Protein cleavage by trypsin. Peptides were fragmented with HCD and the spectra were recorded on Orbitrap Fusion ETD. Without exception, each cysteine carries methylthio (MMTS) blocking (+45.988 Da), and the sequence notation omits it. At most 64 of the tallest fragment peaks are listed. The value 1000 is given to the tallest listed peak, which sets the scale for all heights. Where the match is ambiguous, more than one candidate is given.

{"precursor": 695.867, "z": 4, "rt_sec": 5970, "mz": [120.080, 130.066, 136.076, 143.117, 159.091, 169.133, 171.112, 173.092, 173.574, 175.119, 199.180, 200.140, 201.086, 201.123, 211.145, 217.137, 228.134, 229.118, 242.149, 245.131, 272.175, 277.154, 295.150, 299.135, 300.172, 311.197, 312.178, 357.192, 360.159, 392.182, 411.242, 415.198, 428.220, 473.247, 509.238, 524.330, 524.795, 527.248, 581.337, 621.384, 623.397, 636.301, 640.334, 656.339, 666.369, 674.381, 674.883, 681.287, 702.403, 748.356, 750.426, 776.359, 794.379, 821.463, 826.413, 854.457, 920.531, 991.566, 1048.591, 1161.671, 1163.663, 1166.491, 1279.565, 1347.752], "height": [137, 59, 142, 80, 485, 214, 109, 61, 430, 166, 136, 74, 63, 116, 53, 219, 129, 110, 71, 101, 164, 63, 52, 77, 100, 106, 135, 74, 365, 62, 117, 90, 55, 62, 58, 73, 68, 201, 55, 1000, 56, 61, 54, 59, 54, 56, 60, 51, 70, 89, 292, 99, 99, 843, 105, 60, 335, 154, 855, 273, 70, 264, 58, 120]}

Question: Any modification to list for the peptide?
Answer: No modification to report.

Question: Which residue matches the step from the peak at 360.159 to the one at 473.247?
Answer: The distance between the peaks is 113.088, which fits the residue mass of leucine or isoleucine (L/I), 113.084.

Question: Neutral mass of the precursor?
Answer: Computed: 2779.439 Da. Method: (m/z − 1.00728) × 4.

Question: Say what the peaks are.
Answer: immonium Y = 136.076, internal-LG-CO = 143.117, immonium W = 159.091, internal-LG = 171.112, internal-AE-CO = 173.092, y(1) = 175.119, internal-NI-CO = 200.140, internal-AE = 201.086, internal-DL-CO = 201.123, internal-PL = 211.145, a(2) = 217.137, internal-NI = 228.134, internal-DL = 229.118, internal-LGA = 242.149, b(2) = 245.131, internal-IW-CO = 272.175, internal-LY = 277.154, y(2)-NH3 = 295.150, internal-PSN = 299.135, internal-IW = 300.172, y(5)++ = 311.197, y(2) = 312.178, internal-WLG = 357.192, b(3) = 360.159, internal-DLY = 392.182, y(3) = 411.242, internal-DIW = 415.198, b(4) = 473.247, y(4) = 524.330, y(10)++ = 524.795, internal-PSNID = 527.248, y(11)++ = 581.337, y(5) = 621.384, b(5) = 636.301, internal-PSNIDI = 640.334, y(12)++ = 674.381, y(12)++ isotope = 674.883, y(6) = 750.426, b(7)-H2O = 776.359, b(7) = 794.379, y(7) = 821.463, y(8) = 920.531, y(9) = 991.566, y(10) = 1048.591, y(11) = 1161.671, y(12) = 1347.752

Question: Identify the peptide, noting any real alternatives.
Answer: {"LMDLYGTPSNIDIWLGAVAEPLVHR": "99%"}

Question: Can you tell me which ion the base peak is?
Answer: The peak at m/z 621.384 is y(5): the last 5 residues (PLVHR), charge 1+.